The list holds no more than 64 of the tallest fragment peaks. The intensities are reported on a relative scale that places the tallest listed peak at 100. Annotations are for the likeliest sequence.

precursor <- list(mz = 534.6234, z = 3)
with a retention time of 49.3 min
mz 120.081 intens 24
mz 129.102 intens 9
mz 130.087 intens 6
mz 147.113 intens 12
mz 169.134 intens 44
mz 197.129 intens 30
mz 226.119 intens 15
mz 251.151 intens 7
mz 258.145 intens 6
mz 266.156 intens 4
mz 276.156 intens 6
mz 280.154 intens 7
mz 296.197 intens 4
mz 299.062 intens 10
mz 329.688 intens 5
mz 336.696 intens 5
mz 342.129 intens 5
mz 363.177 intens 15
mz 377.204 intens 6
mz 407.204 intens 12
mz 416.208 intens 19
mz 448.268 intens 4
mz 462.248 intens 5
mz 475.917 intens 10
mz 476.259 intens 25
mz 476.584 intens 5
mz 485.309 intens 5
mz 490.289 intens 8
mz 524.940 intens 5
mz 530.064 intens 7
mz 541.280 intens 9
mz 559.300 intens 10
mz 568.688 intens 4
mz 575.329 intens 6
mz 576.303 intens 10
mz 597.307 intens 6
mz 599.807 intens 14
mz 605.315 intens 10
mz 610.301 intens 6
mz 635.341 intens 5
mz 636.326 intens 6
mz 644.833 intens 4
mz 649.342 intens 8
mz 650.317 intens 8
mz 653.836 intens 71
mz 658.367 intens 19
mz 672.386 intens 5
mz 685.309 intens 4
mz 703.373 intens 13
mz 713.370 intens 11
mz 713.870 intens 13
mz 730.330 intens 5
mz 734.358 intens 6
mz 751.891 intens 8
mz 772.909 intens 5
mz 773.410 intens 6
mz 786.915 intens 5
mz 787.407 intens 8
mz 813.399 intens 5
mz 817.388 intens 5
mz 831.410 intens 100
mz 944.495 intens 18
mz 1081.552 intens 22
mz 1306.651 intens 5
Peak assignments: 147.113 is y1 +K, 276.156 is y2 +E, 377.204 is y3 +T, 490.289 is y4 +L, 605.315 is y5 +D, 734.358 is y6 +E, 831.410 is y7 +P, 416.208 is y7^2, 944.495 is y8 +L, 1081.552 is y9 +H, 541.280 is y9^2, 653.836 is y11^2 +PQ, 703.373 is y12^2 +V, 751.891 is y13^2 +P, 197.129 is b2 +VP, 296.197 is b3 +V, 658.367 is b6 +PQH, 329.688 is b6^2, 129.102 is y1-H2O, 130.087 is y1-NH3, 258.145 is y2-H2O, 813.399 is y7-H2O, 407.204 is y7-H2O^2, 644.833 is y11-H2O^2, 169.134 is a2, 226.119 is internal PQ, 251.151 is internal HL, 342.129 is internal PED, 363.177 is internal PQH, 462.248 is internal VPQH, 476.259 is internal PQHL, 559.300 is internal PVPQH, 672.386 is internal PVPQHL, 685.309 is internal PEDLTE
Possible sequences:
* VPVPQHLPEDLTEK | 99%
Molecular formula: C72H116N18O23
Monoisotopic mass: 1600.8461 Da
From protein: Pogo transposable element with KRAB domain (POGK, Q9P215)
Position in protein: 325-338
Observed mass: 1600.848 Da

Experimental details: Sample origin: Homo sapiens. Sample conditions: strain: U2OS; treatment: hydroxyurea; time: 2 h; extract: His10-SUMO-2 conjugate purification (denaturing). Peptides were generated by digestion with trypsin. Acquired with HCD fragmentation.